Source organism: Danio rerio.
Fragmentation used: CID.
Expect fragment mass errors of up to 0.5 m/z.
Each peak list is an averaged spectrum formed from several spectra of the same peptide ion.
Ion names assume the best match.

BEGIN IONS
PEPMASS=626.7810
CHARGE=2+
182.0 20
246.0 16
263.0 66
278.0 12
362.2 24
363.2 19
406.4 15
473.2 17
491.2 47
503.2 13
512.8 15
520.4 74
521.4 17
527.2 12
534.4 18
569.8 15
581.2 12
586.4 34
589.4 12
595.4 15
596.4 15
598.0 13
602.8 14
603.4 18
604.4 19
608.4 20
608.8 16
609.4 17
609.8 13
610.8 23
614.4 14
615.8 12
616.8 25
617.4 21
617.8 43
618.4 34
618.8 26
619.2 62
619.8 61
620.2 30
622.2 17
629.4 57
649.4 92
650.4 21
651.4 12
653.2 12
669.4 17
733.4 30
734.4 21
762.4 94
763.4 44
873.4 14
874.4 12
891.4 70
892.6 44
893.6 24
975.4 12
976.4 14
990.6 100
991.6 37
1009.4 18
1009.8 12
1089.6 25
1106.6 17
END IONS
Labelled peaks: 406.4 = y3 +QMK, 520.4 = y4 +N, 649.4 = y5 +E, 762.4 = y6 +L, 891.4 = y7 +E, 990.6 = y8 +V, 263.0 = b2 +DM(ox), 362.2 = b3 +V, 491.2 = b4 +E, 604.4 = b5 +L, 733.4 = b6 +E, 975.4 = b8 +NQ, 1106.6 = b9 +M, 473.2 = b4-H2O, 617.8 = prec-H2O^2+, 521.4 = y4 M+1, 650.4 = y5 M+1, 763.4 = y6 M+1, 892.6 = y7 M+1, 991.6 = y8 M+1
Peptide candidates:
1. DM(ox)VELENQMK | 99%
Modified residues: oxidation on M2
Intensity explained: 49%
Order not shown by the fragments: D1-M2